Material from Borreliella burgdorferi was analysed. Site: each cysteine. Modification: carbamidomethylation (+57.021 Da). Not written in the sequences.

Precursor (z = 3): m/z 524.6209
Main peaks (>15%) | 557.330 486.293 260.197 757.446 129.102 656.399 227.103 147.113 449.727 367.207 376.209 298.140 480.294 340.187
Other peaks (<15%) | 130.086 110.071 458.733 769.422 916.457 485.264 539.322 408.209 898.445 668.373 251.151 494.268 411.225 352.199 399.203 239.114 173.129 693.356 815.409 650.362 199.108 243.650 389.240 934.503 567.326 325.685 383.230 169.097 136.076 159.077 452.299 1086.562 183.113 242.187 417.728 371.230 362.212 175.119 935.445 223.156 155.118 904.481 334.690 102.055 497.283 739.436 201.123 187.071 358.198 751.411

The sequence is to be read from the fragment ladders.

The 3+ precursor ion, m/z 524.6209, has neutral mass 1570.841 Da.

y ions in order from the C-terminus, measured from water plus a proton (19.018):
y1 147.113: +128.095 = K
y2 260.197: +113.084 = L/I
y3 389.240: +129.043 = E
y4 486.293: +97.053 = P
y5 557.330: +71.037 = A
y6 656.399: +99.069 = V
y7 757.446: +101.047 = T
y8 904.481: +147.035 = M(+15.99)
Spacing between the final y ion and MH+: 667.37 = a gap, not read here

From a start of one proton (1.007), the b ions read from the N-terminal end:
b 367.207: +366.200 = a gap, not read here
b 480.294: +113.087 = L/I
b 567.326: +87.032 = S
b 668.373: +101.047 = T
b 815.409: +147.036 = M(+15.99)
b 916.457: +101.048 = T
b 1086.562: +170.105 = a gap that could be A + V, or G + L/I

These singly charged ions give only part of the sequence: {366.200}LSTM(+15.99)TVAPELK. Mass does not tell L from I, so L stands for either.

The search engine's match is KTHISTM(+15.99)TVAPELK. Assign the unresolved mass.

The gap of 366.200 is KTH, calculated 366.202.
The peptide's calculated mass is 1570.839 Da.

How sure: 0.99
Fragment assignments:
  102.06 Imm-E
  110.07 Imm-H
  129.10 y1-H2O
  130.09 y1-NH3
  147.11 y1
  169.10 internal AP
  173.13 internal IS-CO
  183.11 internal IS-H2O
  199.11 internal PE-CO
  201.12 internal IS
  223.16 internal HI-CO
  227.10 internal PE
  239.11 internal TH
  242.19 y2-H2O
  243.65 y4^2
  251.15 internal HI
  260.20 y2
  298.14 internal APE
  325.69 b6-H2O^2
  334.69 b6^2
  340.19 internal PEL
  352.20 internal THI
  367.21 b3
  371.23 y3-H2O
  389.24 y3
  399.20 b7-H2O^2
  408.21 b7^2
  411.23 internal APEL
  449.73 b8-H2O^2
  452.30 a4
  458.73 b8^2
  480.29 b4
  486.29 y4
  494.27 y9-H2O^2
  539.32 y5-H2O
  557.33 y5
  567.33 b5
  650.36 b6-H2O
  656.40 y6
  668.37 b6
  739.44 y7-H2O
  751.41 b7-CH4SO
  757.45 y7
  815.41 b7
  898.45 b8-H2O
  904.48 y8
  916.46 b8
  1086.56 b10